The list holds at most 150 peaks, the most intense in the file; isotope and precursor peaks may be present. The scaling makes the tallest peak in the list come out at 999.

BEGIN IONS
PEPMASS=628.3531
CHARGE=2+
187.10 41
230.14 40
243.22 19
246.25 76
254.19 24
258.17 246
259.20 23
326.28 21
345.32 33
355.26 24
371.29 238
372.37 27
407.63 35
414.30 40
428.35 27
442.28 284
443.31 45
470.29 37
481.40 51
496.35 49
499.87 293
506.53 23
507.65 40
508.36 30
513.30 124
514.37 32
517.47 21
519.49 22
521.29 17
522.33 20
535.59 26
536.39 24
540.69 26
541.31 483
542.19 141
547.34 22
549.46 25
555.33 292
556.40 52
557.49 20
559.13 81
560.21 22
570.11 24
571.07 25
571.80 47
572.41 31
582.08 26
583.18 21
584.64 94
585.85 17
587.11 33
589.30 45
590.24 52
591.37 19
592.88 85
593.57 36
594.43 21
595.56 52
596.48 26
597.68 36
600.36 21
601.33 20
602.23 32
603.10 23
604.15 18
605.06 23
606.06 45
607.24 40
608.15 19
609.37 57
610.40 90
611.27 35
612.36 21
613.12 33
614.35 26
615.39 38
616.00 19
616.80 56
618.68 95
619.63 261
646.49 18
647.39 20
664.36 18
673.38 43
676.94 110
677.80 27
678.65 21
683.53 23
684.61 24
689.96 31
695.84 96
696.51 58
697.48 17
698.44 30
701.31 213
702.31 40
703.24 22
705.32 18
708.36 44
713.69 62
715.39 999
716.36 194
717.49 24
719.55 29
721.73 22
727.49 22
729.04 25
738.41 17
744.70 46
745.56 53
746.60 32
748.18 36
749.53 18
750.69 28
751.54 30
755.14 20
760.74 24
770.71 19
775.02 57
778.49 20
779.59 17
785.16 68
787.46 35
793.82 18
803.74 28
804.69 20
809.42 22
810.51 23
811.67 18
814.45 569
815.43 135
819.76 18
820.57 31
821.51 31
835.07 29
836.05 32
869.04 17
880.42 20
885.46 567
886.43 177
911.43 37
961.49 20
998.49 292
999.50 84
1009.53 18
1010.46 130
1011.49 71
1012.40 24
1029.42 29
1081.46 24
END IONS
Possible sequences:
* AWLAVC(cam)PLVAR, secure
Calculated monoisotopic mass: 1254.6907 Da
Precursor mass error: +0.8 ppm
Share of listed intensity explained: 60%
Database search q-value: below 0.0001
Measured neutral mass: 1254.692 Da
Order not fixed by the main ion series: P7-L8, A10-R11
Matched peaks: a2 (230.14), b2 (258.17), b3 (371.29), b3 13C (372.37), b4 (442.28), y9(2+) (499.87), a5 (513.30), b5 (541.31), b5 13C (542.19), y5 (555.33), y5 13C (556.40), y10(2+) (592.88), p-H2O(2+) (619.63), b6 (701.31), b6 13C (702.31), y6 (715.39), y6 13C (716.36), y7 (814.45), y7 13C (815.43), y8 (885.46), y8 13C (886.43), b8 (911.43), y9 (998.49), y9 13C (999.50), b9 (1010.46), b9 13C (1011.49)

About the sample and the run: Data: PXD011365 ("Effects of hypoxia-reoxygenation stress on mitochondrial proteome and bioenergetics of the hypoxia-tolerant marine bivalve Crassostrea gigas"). The sample is from Magallana gigas. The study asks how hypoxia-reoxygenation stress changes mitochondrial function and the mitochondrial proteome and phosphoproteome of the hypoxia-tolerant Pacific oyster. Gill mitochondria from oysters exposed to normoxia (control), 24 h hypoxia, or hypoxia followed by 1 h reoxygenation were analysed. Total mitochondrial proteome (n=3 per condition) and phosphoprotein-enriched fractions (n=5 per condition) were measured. Conditions of this sample: material: gill mitochondria; extract: phosphoprotein-enriched mitochondrial proteins. The sample was digested using trypsin. Low-resolution MS/MS; allow 0.5 m/z on fragment masses.